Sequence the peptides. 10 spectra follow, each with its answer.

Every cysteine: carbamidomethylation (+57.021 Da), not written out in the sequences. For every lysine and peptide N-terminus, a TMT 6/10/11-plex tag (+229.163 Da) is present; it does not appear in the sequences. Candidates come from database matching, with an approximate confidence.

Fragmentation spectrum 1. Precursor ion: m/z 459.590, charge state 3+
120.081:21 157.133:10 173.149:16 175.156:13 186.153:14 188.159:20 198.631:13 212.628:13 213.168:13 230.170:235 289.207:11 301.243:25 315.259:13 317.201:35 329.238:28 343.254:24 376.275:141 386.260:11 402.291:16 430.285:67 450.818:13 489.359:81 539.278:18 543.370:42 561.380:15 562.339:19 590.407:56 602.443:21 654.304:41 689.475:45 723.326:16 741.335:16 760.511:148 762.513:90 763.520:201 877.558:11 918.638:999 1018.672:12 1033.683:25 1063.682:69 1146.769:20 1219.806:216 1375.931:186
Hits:
- GHDDSFLK	0.90
Chemical formula: C56[13C]8H99N13[15N]2O18; Intensity explained: 19%; Backbone bonds with an ion: 6 of 7; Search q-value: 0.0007; Protein's organism: Homo sapiens; Order not fixed by the main ion series: G1-H2
What each peak is:
120.081 21 imm F
157.133 10 n/a
173.149 16 n/a
175.156 13 n/a
186.153 14 n/a
188.159 20 n/a
198.631 13 n/a
212.628 13 b(2)++
213.168 13 n/a
230.170 235 cleaved tag
289.207 11 n/a
301.243 25 n/a
315.259 13 n/a
317.201 35 n/a
329.238 28 n/a
343.254 24 n/a
376.275 141 y(1)
386.260 11 n/a
402.291 16 n/a
430.285 67 n/a
450.818 13 n/a
489.359 81 y(2)
539.278 18 b(3)
543.370 42 n/a
561.380 15 n/a
562.339 19 n/a
590.407 56 n/a
602.443 21 n/a
654.304 41 b(4)
689.475 45 n/a
723.326 16 b(5)-H2O
741.335 16 b(5)
760.511 148 n/a
762.513 90 n/a
763.520 201 n/a
877.558 11 n/a
918.638 999 n/a
1018.672 12 n/a
1033.683 25 n/a
1063.682 69 n/a
1146.769 20 n/a
1219.806 216 n/a
1375.931 186 n/a

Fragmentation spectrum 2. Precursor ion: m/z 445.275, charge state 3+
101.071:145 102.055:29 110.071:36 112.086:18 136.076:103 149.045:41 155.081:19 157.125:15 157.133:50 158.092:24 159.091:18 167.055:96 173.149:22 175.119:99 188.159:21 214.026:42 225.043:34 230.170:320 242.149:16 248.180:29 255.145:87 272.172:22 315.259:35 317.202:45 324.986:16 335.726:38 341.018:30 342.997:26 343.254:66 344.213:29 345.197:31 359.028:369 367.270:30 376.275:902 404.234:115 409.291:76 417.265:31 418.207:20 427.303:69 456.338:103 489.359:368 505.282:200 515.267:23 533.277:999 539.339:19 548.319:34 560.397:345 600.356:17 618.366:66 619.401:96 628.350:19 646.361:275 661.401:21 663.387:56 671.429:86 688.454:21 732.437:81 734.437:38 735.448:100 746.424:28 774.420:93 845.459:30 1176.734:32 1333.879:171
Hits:
- SSELQAIK	0.99
Chemical formula: C53[13C]8H106N12[15N]2O18; Intensity explained: 63%; Backbone bonds with an ion: 7 of 7; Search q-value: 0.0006; Protein's organism: Homo sapiens; Order not fixed by the main ion series: none
What each peak is:
101.071 145 imm Q
102.055 29 imm E
110.071 36 n/a
112.086 18 n/a
136.076 103 n/a
149.045 41 n/a
155.081 19 n/a
157.125 15 n/a
157.133 50 n/a
158.092 24 n/a
159.091 18 n/a
167.055 96 n/a
173.149 22 n/a
175.119 99 n/a
188.159 21 n/a
214.026 42 n/a
225.043 34 n/a
230.170 320 cleaved tag
242.149 16 int. LQ
248.180 29 n/a
255.145 87 n/a
272.172 22 n/a
315.259 35 n/a
317.202 45 b(1)
324.986 16 n/a
335.726 38 n/a
341.018 30 n/a
342.997 26 n/a
343.254 66 n/a
344.213 29 n/a
345.197 31 n/a
359.028 369 n/a
367.270 30 n/a
376.275 902 y(1)
404.234 115 b(2)
409.291 76 n/a
417.265 31 n/a
418.207 20 n/a
427.303 69 n/a
456.338 103 n/a
489.359 368 y(2)
505.282 200 a(3)
515.267 23 b(3)-H2O
533.277 999 b(3)
539.339 19 n/a
548.319 34 n/a
560.397 345 y(3)
600.356 17 n/a
618.366 66 a(4)
619.401 96 n/a
628.350 19 b(4)-H2O
646.361 275 b(4)
661.401 21 n/a
663.387 56 n/a
671.429 86 y(4)-NH3
688.454 21 y(4)
732.437 81 n/a
734.437 38 n/a
735.448 100 n/a
746.424 28 a(5)
774.420 93 b(5)
845.459 30 b(6)
1176.734 32 n/a
1333.879 171 n/a

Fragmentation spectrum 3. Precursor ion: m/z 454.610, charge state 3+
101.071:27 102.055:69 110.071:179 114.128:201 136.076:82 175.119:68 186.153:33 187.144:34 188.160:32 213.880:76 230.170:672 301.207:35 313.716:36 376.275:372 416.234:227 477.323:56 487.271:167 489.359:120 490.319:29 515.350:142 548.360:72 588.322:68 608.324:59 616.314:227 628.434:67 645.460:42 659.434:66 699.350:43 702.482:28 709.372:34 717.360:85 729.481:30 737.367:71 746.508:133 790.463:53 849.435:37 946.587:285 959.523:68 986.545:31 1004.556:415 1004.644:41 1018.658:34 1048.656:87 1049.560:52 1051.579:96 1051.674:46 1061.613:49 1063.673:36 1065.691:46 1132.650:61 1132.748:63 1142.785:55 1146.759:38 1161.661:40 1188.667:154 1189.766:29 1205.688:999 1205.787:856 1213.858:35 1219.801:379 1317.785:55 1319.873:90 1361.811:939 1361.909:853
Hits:
- ADAETLRK	0.99
Chemical formula: C53[13C]8H106N14[15N]2O18; Intensity explained: 38%; Backbone bonds with an ion: 6 of 7; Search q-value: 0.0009; Protein's organism: Homo sapiens; Order not fixed by the main ion series: L6-R7
What each peak is:
101.071 27 n/a
102.055 69 imm E
110.071 179 n/a
114.128 201 n/a
136.076 82 n/a
175.119 68 n/a
186.153 33 n/a
187.144 34 n/a
188.160 32 n/a
213.880 76 n/a
230.170 672 cleaved tag
301.207 35 b(1)
313.716 36 n/a
376.275 372 y(1)
416.234 227 b(2)
477.323 56 n/a
487.271 167 b(3)
489.359 120 n/a
490.319 29 n/a
515.350 142 y(2)-NH3
548.360 72 n/a
588.322 68 a(4)
608.324 59 n/a
616.314 227 b(4)
628.434 67 y(3)-NH3
645.460 42 y(3)
659.434 66 n/a
699.350 43 b(5)-H2O
702.482 28 n/a
709.372 34 n/a
717.360 85 b(5)
729.481 30 y(4)-NH3
737.367 71 n/a
746.508 133 y(4)
790.463 53 n/a
849.435 37 n/a
946.587 285 y(6)
959.523 68 n/a
986.545 31 b(7)
1004.556 415 n/a
1004.644 41 n/a
1018.658 34 n/a
1048.656 87 n/a
1049.560 52 n/a
1051.579 96 n/a
1051.674 46 n/a
1061.613 49 y(7)
1063.673 36 n/a
1065.691 46 n/a
1132.650 61 n/a
1132.748 63 n/a
1142.785 55 n/a
1146.759 38 n/a
1161.661 40 n/a
1188.667 154 n/a
1189.766 29 n/a
1205.688 999 n/a
1205.787 856 n/a
1213.858 35 n/a
1219.801 379 n/a
1317.785 55 n/a
1319.873 90 n/a
1361.811 939 precursor
1361.909 853 n/a

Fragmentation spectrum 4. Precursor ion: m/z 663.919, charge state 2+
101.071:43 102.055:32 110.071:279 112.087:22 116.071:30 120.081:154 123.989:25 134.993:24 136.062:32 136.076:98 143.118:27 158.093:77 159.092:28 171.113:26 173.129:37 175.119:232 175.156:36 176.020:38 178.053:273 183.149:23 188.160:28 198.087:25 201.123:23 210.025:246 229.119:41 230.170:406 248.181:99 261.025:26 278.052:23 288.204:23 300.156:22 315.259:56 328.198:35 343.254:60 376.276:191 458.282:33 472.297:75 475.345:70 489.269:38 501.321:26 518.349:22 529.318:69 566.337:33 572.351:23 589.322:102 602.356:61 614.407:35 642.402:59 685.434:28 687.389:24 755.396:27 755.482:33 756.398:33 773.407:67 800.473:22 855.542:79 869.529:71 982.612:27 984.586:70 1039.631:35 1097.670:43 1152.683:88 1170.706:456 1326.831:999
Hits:
- LEGILGGLGLR	0.99
Chemical formula: C57[13C]4H108N15[15N]O16; Intensity explained: 46%; Backbone bonds with an ion: 9 of 10; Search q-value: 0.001; Protein's organism: Homo sapiens; Order not fixed by the main ion series: none
What each peak is:
101.071 43 n/a
102.055 32 imm E
110.071 279 n/a
112.087 22 imm R-NH3
116.071 30 n/a
120.081 154 n/a
123.989 25 n/a
134.993 24 n/a
136.062 32 n/a
136.076 98 n/a
143.118 27 n/a
158.093 77 y(1)-NH3
159.092 28 n/a
171.113 26 n/a
173.129 37 n/a
175.119 232 y(1)
175.156 36 n/a
176.020 38 n/a
178.053 273 n/a
183.149 23 n/a
188.160 28 n/a
198.087 25 n/a
201.123 23 n/a
210.025 246 n/a
229.119 41 n/a
230.170 406 cleaved tag
248.181 99 n/a
261.025 26 n/a
278.052 23 n/a
288.204 23 y(2)
300.156 22 n/a
315.259 56 a(1)
328.198 35 y(3)-NH3
343.254 60 b(1)
376.276 191 n/a
458.282 33 n/a
472.297 75 b(2)
475.345 70 n/a
489.269 38 n/a
501.321 26 a(3)
518.349 22 n/a
529.318 69 b(3)
566.337 33 n/a
572.351 23 y(6)
589.322 102 n/a
602.356 61 n/a
614.407 35 a(4)
642.402 59 b(4)
685.434 28 y(7)
687.389 24 n/a
755.396 27 n/a
755.482 33 b(5)
756.398 33 n/a
773.407 67 n/a
800.473 22 n/a
855.542 79 y(9)
869.529 71 b(7)
982.612 27 b(8)
984.586 70 y(10)
1039.631 35 b(9)
1097.670 43 n/a
1152.683 88 n/a
1170.706 456 n/a
1326.831 999 precursor

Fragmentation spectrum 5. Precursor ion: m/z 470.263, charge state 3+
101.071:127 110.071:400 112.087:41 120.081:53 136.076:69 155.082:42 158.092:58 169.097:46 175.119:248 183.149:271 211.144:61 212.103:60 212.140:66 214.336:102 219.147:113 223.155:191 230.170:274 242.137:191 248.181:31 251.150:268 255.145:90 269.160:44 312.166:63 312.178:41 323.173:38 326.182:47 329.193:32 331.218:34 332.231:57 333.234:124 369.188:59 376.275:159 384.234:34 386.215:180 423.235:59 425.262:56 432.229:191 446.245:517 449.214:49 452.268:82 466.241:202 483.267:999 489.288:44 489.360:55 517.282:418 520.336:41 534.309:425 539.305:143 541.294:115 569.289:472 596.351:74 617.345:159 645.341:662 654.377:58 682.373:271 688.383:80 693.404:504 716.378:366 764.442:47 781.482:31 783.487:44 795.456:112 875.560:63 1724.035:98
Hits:
- TDAQAPLPGGPR	0.99
Chemical formula: C58[13C]4H102N17[15N]O19; Intensity explained: 59%; Backbone bonds with an ion: 10 of 11; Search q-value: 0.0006; Protein's organism: Homo sapiens; Order not fixed by the main ion series: G10-P11
What each peak is:
101.071 127 imm Q
110.071 400 n/a
112.087 41 imm R-NH3
120.081 53 n/a
136.076 69 n/a
155.082 42 int. PG
158.092 58 y(1)-NH3
169.097 46 int. AP
175.119 248 y(1)
183.149 271 int. PL-CO
211.144 61 int. PL
212.103 60 int. PGG
212.140 66 n/a
214.336 102 n/a
219.147 113 n/a
223.155 191 n/a
230.170 274 cleaved tag
242.137 191 y(5)++
248.181 31 n/a
251.150 268 n/a
255.145 90 y(2)-NH3
269.160 44 n/a
312.166 63 y(3)-NH3
312.178 41 n/a
323.173 38 n/a
326.182 47 n/a
329.193 32 y(3)
331.218 34 b(1)
332.231 57 n/a
333.234 124 n/a
369.188 59 y(4)-NH3
376.275 159 n/a
384.234 34 n/a
386.215 180 y(4)
423.235 59 n/a
425.262 56 n/a
432.229 191 n/a
446.245 517 b(2)
449.214 49 n/a
452.268 82 n/a
466.241 202 y(5)-NH3
483.267 999 y(5)
489.288 44 a(3)
489.360 55 n/a
517.282 418 b(3)
520.336 41 n/a
534.309 425 n/a
539.305 143 n/a
541.294 115 n/a
569.289 472 n/a
596.351 74 y(6)
617.345 159 a(4)
645.341 662 b(4)
654.377 58 n/a
682.373 271 n/a
688.383 80 a(5)
693.404 504 y(7)
716.378 366 b(5)
764.442 47 y(8)
781.482 31 n/a
783.487 44 n/a
795.456 112 n/a
875.560 63 n/a
1724.035 98 n/a

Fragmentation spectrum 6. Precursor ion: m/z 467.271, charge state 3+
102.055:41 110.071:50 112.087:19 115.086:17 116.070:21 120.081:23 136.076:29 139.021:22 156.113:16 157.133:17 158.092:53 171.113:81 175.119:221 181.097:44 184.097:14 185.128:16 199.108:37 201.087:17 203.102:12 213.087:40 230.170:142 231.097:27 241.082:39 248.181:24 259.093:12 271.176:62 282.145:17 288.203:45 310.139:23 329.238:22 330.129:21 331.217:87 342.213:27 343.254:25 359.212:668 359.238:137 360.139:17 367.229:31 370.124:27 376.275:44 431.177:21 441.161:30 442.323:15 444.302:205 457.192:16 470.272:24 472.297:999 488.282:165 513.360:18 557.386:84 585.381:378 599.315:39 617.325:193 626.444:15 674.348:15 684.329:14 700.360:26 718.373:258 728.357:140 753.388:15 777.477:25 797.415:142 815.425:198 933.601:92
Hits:
- ELIPTEEALR	0.99
Chemical formula: C59[13C]4H107N14[15N]O20; Intensity explained: 86%; Backbone bonds with an ion: 9 of 9; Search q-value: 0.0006; Protein's organism: Homo sapiens; Order not fixed by the main ion series: none
What each peak is:
102.055 41 imm E
110.071 50 n/a
112.087 19 imm R-NH3
115.086 17 n/a
116.070 21 n/a
120.081 23 n/a
136.076 29 n/a
139.021 22 n/a
156.113 16 n/a
157.133 17 int. AL-CO
158.092 53 y(1)-NH3
171.113 81 int. PT-CO
175.119 221 y(1)
181.097 44 int. PT-H2O
184.097 14 n/a
185.128 16 int. AL
199.108 37 int. PT
201.087 17 int. EA
203.102 12 int. TE-CO
213.087 40 int. TE-H2O
230.170 142 cleaved tag
231.097 27 int. TE
241.082 39 int. EE-H2O
248.181 24 n/a
259.093 12 int. EE
271.176 62 y(2)-NH3
282.145 17 n/a
288.203 45 y(2)
310.139 23 n/a
329.238 22 n/a
330.129 21 int. EEA
331.217 87 a(1)
342.213 27 y(3)-NH3
343.254 25 n/a
359.212 668 b(1)
359.238 137 y(3)
360.139 17 int. TEE
367.229 31 n/a
370.124 27 n/a
376.275 44 n/a
431.177 21 int. TEEA
441.161 30 n/a
442.323 15 n/a
444.302 205 a(2)
457.192 16 int. PTEE
470.272 24 y(4)-H2O
472.297 999 b(2)
488.282 165 y(4)
513.360 18 n/a
557.386 84 a(3)
585.381 378 b(3)
599.315 39 y(5)-H2O
617.325 193 y(5)
626.444 15 n/a
674.348 15 n/a
684.329 14 n/a
700.360 26 y(6)-H2O
718.373 258 y(6)
728.357 140 n/a
753.388 15 n/a
777.477 25 n/a
797.415 142 y(7)-H2O
815.425 198 y(7)
933.601 92 n/a

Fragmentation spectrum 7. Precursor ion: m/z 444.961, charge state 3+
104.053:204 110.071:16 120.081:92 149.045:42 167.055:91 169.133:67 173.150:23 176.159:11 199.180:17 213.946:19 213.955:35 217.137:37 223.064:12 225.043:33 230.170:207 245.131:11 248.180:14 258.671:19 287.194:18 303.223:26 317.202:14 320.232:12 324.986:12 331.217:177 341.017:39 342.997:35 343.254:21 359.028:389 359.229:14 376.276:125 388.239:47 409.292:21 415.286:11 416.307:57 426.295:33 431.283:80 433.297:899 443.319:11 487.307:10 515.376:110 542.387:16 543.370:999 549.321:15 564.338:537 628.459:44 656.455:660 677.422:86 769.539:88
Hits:
- TLVLLMGK	0.99
Chemical formula: C56[13C]8H115N11[15N]2O14S; Intensity explained: 78%; Backbone bonds with an ion: 6 of 7; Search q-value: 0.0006; Protein's organism: Homo sapiens; Order not fixed by the main ion series: L2-V3
What each peak is:
104.053 204 imm M
110.071 16 n/a
120.081 92 n/a
149.045 42 n/a
167.055 91 n/a
169.133 67 n/a
173.150 23 n/a
176.159 11 n/a
199.180 17 n/a
213.946 19 n/a
213.955 35 n/a
217.137 37 int. LM-CO
223.064 12 n/a
225.043 33 n/a
230.170 207 cleaved tag
245.131 11 int. LM
248.180 14 n/a
258.671 19 n/a
287.194 18 n/a
303.223 26 a(1)
317.202 14 n/a
320.232 12 n/a
324.986 12 n/a
331.217 177 b(1)
341.017 39 n/a
342.997 35 n/a
343.254 21 n/a
359.028 389 n/a
359.229 14 n/a
376.276 125 y(1)
388.239 47 n/a
409.292 21 n/a
415.286 11 y(2)-H2O
416.307 57 a(2)
426.295 33 b(2)-H2O
431.283 80 n/a
433.297 899 y(2)
443.319 11 n/a
487.307 10 n/a
515.376 110 a(3)
542.387 16 n/a
543.370 999 b(3)
549.321 15 n/a
564.338 537 y(3)
628.459 44 a(4)
656.455 660 b(4)
677.422 86 y(4)
769.539 88 b(5)

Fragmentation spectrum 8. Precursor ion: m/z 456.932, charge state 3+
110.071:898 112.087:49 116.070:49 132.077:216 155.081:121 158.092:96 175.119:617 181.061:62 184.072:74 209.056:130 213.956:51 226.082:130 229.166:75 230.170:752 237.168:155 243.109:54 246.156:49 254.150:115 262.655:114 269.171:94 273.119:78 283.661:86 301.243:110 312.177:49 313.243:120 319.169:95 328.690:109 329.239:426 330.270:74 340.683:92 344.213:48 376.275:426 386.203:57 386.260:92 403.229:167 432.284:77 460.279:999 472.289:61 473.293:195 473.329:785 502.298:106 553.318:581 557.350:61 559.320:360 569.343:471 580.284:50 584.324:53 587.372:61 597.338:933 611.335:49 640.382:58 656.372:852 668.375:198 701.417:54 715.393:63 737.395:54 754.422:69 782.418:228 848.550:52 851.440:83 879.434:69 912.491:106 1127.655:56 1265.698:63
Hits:
- VMHANNPK	0.99
Chemical formula: C54[13C]8H103N15[15N]2O15S; Intensity explained: 53%; Backbone bonds with an ion: 7 of 7; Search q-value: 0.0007; Protein's organism: Homo sapiens; Order not fixed by the main ion series: none
What each peak is:
110.071 898 imm H
112.087 49 n/a
116.070 49 n/a
132.077 216 n/a
155.081 121 n/a
158.092 96 n/a
175.119 617 n/a
181.061 62 n/a
184.072 74 n/a
209.056 130 n/a
213.956 51 n/a
226.082 130 n/a
229.166 75 n/a
230.170 752 cleaved tag
237.168 155 y(2)++
243.109 54 n/a
246.156 49 n/a
254.150 115 n/a
262.655 114 n/a
269.171 94 n/a
273.119 78 n/a
283.661 86 n/a
301.243 110 a(1)
312.177 49 n/a
313.243 120 n/a
319.169 95 n/a
328.690 109 n/a
329.239 426 b(1)
330.270 74 n/a
340.683 92 n/a
344.213 48 n/a
376.275 426 y(1)
386.203 57 n/a
386.260 92 n/a
403.229 167 n/a
432.284 77 a(2)
460.279 999 b(2)
472.289 61 n/a
473.293 195 n/a
473.329 785 y(2)
502.298 106 n/a
553.318 581 n/a
557.350 61 n/a
559.320 360 n/a
569.343 471 a(3)
580.284 50 n/a
584.324 53 n/a
587.372 61 y(3)
597.338 933 b(3)
611.335 49 n/a
640.382 58 a(4)
656.372 852 n/a
668.375 198 b(4)
701.417 54 y(4)
715.393 63 n/a
737.395 54 n/a
754.422 69 a(5)
782.418 228 b(5)
848.550 52 n/a
851.440 83 n/a
879.434 69 b(6)-NH3
912.491 106 n/a
1127.655 56 n/a
1265.698 63 n/a

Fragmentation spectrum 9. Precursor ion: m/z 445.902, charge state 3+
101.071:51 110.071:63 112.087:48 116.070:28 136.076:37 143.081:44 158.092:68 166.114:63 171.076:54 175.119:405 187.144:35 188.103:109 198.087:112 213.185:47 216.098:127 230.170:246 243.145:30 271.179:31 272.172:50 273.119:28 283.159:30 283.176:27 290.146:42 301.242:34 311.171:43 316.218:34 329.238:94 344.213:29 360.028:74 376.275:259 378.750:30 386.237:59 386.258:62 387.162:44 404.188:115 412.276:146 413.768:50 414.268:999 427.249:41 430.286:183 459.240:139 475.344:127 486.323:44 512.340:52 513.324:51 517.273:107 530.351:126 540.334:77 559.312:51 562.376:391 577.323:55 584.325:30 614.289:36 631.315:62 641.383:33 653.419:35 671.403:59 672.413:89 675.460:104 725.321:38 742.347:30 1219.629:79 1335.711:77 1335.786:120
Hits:
- VTM[Oxidation]QNLNDR	0.99
Chemical formula: C51[13C]4H95N16[15N]O19S; Intensity explained: 32%; Backbone bonds with an ion: 8 of 8; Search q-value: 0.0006; Order not fixed by the main ion series: none
What each peak is:
101.071 51 imm Q
110.071 63 n/a
112.087 48 imm R-NH3
116.070 28 n/a
136.076 37 n/a
143.081 44 n/a
158.092 68 y(1)-NH3
166.114 63 n/a
171.076 54 n/a
175.119 405 y(1)
187.144 35 n/a
188.103 109 n/a
198.087 112 n/a
213.185 47 n/a
216.098 127 n/a
230.170 246 cleaved tag
243.145 30 n/a
271.179 31 n/a
272.172 50 n/a
273.119 28 y(2)-NH3
283.159 30 n/a
283.176 27 n/a
290.146 42 y(2)
301.242 34 a(1)
311.171 43 n/a
316.218 34 n/a
329.238 94 b(1)
344.213 29 n/a
360.028 74 n/a
376.275 259 n/a
378.750 30 n/a
386.237 59 n/a
386.258 62 n/a
387.162 44 y(3)-NH3
404.188 115 y(3)
412.276 146 b(2)-H2O
413.768 50 n/a
414.268 999 n/a
427.249 41 n/a
430.286 183 b(2)
459.240 139 n/a
475.344 127 n/a
486.323 44 n/a
512.340 52 n/a
513.324 51 b(3)-CH4SO
517.273 107 y(4)
530.351 126 n/a
540.334 77 n/a
559.312 51 b(3)-H2O
562.376 391 n/a
577.323 55 b(3)
584.325 30 n/a
614.289 36 y(5)-NH3
631.315 62 y(5)
641.383 33 b(4)-CH4SO
653.419 35 n/a
671.403 59 n/a
672.413 89 n/a
675.460 104 n/a
725.321 38 n/a
742.347 30 y(6)-NH3
1219.629 79 n/a
1335.711 77 n/a
1335.786 120 n/a

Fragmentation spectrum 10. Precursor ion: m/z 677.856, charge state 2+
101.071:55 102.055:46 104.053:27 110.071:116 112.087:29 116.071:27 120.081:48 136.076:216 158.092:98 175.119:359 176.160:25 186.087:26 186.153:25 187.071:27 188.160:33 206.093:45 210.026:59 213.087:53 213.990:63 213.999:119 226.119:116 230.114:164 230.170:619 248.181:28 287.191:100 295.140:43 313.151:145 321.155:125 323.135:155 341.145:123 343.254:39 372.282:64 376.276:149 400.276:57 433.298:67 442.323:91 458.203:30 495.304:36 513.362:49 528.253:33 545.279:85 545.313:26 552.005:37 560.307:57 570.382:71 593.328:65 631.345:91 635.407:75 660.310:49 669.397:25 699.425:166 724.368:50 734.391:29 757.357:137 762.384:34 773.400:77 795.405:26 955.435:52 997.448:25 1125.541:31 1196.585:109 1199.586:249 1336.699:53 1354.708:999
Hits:
- GICAMCGK	0.90
Chemical formula: C50[13C]8H101N13[15N]2O15S3; Intensity explained: 39%; Backbone bonds with an ion: 7 of 7; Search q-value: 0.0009; Protein's organism: Homo sapiens; Order not fixed by the main ion series: none
What each peak is:
101.071 55 n/a
102.055 46 n/a
104.053 27 imm M
110.071 116 n/a
112.087 29 n/a
116.071 27 n/a
120.081 48 n/a
136.076 216 n/a
158.092 98 n/a
175.119 359 n/a
176.160 25 n/a
186.087 26 n/a
186.153 25 n/a
187.071 27 n/a
188.160 33 n/a
206.093 45 n/a
210.026 59 n/a
213.087 53 n/a
213.990 63 n/a
213.999 119 n/a
226.119 116 n/a
230.114 164 n/a
230.170 619 cleaved tag
248.181 28 n/a
287.191 100 b(1)
295.140 43 n/a
313.151 145 n/a
321.155 125 n/a
323.135 155 n/a
341.145 123 n/a
343.254 39 n/a
372.282 64 a(2)
376.276 149 y(1)
400.276 57 b(2)
433.298 67 y(2)
442.323 91 n/a
458.203 30 n/a
495.304 36 n/a
513.362 49 n/a
528.253 33 n/a
545.279 85 n/a
545.313 26 n/a
552.005 37 n/a
560.307 57 b(3)
570.382 71 n/a
593.328 65 y(3)
631.345 91 b(4)
635.407 75 n/a
660.310 49 n/a
669.397 25 n/a
699.425 166 n/a
724.368 50 y(4)
734.391 29 a(5)
757.357 137 n/a
762.384 34 b(5)
773.400 77 n/a
795.405 26 y(5)
955.435 52 y(6)
997.448 25 n/a
1125.541 31 n/a
1196.585 109 n/a
1199.586 249 n/a
1336.699 53 n/a
1354.708 999 precursor

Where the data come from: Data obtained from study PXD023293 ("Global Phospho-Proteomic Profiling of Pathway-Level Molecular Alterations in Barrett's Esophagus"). Species sampled: Homo sapiens. Protein cleavage by trypsin. Spectra were acquired on Q Exactive HF-X. Note that fragments of known charge are reported as if singly charged.